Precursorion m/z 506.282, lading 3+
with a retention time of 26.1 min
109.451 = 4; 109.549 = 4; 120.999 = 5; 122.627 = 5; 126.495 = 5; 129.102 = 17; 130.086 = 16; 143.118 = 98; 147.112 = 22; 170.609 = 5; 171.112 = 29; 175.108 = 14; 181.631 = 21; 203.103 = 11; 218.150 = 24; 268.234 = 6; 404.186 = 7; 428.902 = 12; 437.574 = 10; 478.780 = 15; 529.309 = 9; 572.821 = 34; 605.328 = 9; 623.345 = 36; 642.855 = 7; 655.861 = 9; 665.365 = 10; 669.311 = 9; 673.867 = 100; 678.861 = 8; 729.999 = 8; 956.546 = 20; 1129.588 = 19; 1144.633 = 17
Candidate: AVTTSTPVRGETVAK 99%
Formula: C64H113N19O23
Share of listed intensity explained: 76%
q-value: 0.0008
Observed mass: 1515.824 Da
Ions assigned:
y1: 147.112
y2: 218.150
y9: 956.546
y9(2+): 478.780
y10(2+): 529.309
y11: 1144.633
y11(2+): 572.821
y12(2+): 623.345
y13(2+): 673.867
b2: 171.112
y1-H2O: 129.102
y1-NH3: 130.086
y13-NH3(2+): 665.365
a2: 143.118
internal TT-CO: 175.108
internal TT: 203.103

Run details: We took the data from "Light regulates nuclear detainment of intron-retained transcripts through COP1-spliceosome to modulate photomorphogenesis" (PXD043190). Sample: Arabidopsis thaliana. Conditions of this sample: genotype: DCS1 overexpression (YFP tag); treatment: immunoprecipitation bait DCS1 (YFP tag). The peptides come from proteins digested with trypsin. Precursors were fragmented using HCD; instrument: Orbitrap Fusion.